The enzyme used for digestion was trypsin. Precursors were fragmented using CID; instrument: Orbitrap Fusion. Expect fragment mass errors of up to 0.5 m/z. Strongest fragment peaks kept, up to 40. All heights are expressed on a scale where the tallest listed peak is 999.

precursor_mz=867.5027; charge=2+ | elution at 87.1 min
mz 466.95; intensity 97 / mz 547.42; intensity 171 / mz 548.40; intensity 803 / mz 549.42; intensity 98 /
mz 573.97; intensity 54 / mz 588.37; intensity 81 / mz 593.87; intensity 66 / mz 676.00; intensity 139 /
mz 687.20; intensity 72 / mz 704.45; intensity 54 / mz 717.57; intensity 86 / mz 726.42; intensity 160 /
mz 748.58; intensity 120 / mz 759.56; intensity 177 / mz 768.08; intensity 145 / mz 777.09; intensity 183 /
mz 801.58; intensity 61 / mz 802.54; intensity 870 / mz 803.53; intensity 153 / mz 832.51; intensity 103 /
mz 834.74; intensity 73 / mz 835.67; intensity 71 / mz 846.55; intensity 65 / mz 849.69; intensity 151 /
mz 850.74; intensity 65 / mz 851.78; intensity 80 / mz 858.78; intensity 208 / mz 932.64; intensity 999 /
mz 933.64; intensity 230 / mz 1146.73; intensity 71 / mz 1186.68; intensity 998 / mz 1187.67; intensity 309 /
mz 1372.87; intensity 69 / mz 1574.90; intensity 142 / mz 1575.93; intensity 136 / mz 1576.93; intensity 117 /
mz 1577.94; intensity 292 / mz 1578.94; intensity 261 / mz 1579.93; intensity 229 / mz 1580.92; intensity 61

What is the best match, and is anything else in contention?
#1 [TMTpro]-GPEVDIRDPK[TMTpro] [98%]

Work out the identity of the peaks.
932.64: y5; 1186.68: b8; 802.54: b5; 548.40: y2; 1187.67: b8+i; 933.64: y5+i; 858.78: precursor-H2O^2; 803.53: b5+i; 549.42: y2+i; 466.95: y5^2; 588.37: b3; 1146.73: y7; 1372.87: y9; 593.87: b8^2; 801.58: y4-H2O; 573.97: y7^2

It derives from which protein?
Neuroblast differentiation-associated protein AHNAK (AHNAK, Q09666), residues 4624 to 4633.